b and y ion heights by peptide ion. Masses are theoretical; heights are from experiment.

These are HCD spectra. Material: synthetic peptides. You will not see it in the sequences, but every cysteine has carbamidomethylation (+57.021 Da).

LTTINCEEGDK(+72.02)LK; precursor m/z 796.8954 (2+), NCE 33
```text
147.113   32 y1
215.139   59 b2
260.197   25 y2
316.187   21 b3
429.271   2 b4
460.313   65 y3
543.314   7 b5
575.340   26 y4
632.361   100 y5
703.344   3 b6
761.404   82 y6
890.447   80 y7
1446.678   2 b12
```

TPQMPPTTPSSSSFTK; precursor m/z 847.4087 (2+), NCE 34
```text
147.113   64 y1
199.108   9 b2
327.166   39 b3
458.207   9 b4
618.809   28 y12++
840.410   28 y8
1042.505   9 y10
1139.558   23 y11
1236.611   100 y12
```

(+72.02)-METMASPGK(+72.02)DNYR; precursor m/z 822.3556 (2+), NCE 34
```text
175.119   16 y1
338.182   2 y2
452.225   16 y3
461.225   2 y7++
567.252   10 y4
824.390   3 y6
921.442   100 y7
1008.474   30 y8
1079.512   28 y9
```

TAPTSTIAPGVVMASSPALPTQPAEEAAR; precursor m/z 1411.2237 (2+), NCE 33
```text
175.119   18 y1
270.145   6 b3
317.193   8 y3
371.193   4 b4
446.236   11 y4
458.225   4 b5
559.272   5 b6
672.356   5 b7
743.368   41 y7
871.427   8 y8
897.468   5 b10
1040.031   5 y21++
1069.527   100 y10
1182.611   13 y11
1182.615   13 y24++
1253.648   3 y12
1350.701   58 y13
1437.733   14 y14
1524.765   20 y15
1595.802   16 y16
1726.843   18 y17
1825.911   15 y18
```

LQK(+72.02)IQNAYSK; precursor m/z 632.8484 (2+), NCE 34
```text
147.113   14 y1
234.145   13 y2
242.150   100 b2
397.208   8 y3
399.229   2 b6++
442.266   23 b3
468.245   8 y4
512.277   2 y8++
582.288   12 y5
710.347   17 y6
823.431   23 y7
1023.547   30 y8
```

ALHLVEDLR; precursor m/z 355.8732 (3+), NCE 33
```text
161.597   1 b3++
175.119   32 y1
185.128   1 b2
202.119   1 y3++
288.203   100 y2
322.187   51 b3
403.230   18 y3
435.271   12 b4
441.246   2 y7++
532.273   13 y4
534.340   3 b5
631.341   8 y5
744.425   14 y6
881.484   1 y7
```

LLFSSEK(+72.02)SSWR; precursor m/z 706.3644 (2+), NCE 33
```text
175.119   54 y1
227.175   64 b2
361.198   6 y2
535.262   26 y4
735.378   34 y5
864.421   24 y6
951.453   53 y7
1038.485   83 y8
1185.553   100 y9
```

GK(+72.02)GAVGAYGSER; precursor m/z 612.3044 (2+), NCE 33
```text
175.119   19 y1
258.145   32 b2
315.166   40 b3
386.203   18 b4
448.215   11 y4
611.278   14 y5
613.330   9 b7
682.315   8 y6
739.337   90 y7
833.415   4 b9
838.405   44 y8
909.442   18 y9
966.464   100 y10
```

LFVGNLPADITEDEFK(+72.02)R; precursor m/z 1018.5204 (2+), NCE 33
```text
175.119   10 y1
261.160   18 b2
360.228   3 b3
375.235   2 y2
417.250   1 b4
522.303   5 y3
531.293   6 b5
644.377   6 b6
651.346   15 y4
696.836   5 y11++
753.378   2 y12++
766.373   5 y5
895.416   5 y6
996.463   14 y7
1109.547   15 y8
1224.574   9 y9
1295.611   6 y10
1392.664   100 y11
1505.748   6 y12
1619.791   3 y13
1676.813   6 y14
1775.881   2 y15
```

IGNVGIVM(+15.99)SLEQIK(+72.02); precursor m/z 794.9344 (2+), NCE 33
```text
171.113   31 b2
219.134   18 y1
285.156   24 b3
384.224   43 b4
441.246   100 b5
554.330   24 b6
589.319   41 y4
653.398   39 b7
```

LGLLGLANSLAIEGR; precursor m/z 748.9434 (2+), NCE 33
```text
171.113   11 b2
175.119   3 y1
232.140   13 y2
284.197   41 b3
361.183   9 y3
397.281   2 b4
454.302   10 b5
474.267   7 y4
545.304   14 y5
550.807   1 y11++
567.386   1 b6
607.349   1 y12++
638.424   1 b7
658.388   10 y6
745.420   16 y7
839.499   1 b9
859.463   38 y8
930.500   72 y9
1043.584   23 y10
1100.606   100 y11
1213.690   19 y12
1326.774   1 y13
1383.795   2 y14
```

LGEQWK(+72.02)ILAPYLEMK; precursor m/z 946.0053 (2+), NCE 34
```text
147.113   56 y1
171.113   72 b2
278.153   20 y2
300.155   69 b3
407.196   19 y3
428.214   25 b4
520.280   26 y4
780.396   100 y6
814.409   15 b6
851.433   48 y7
964.517   55 y8
1077.601   26 y9
1277.717   24 y10
```

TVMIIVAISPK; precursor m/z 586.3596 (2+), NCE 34
```text
147.113   15 y1
201.123   10 b2
244.166   5 y2
332.164   12 b3
445.248   52 b4
535.836   100 y10++
558.332   33 b5
1070.664   11 y10
```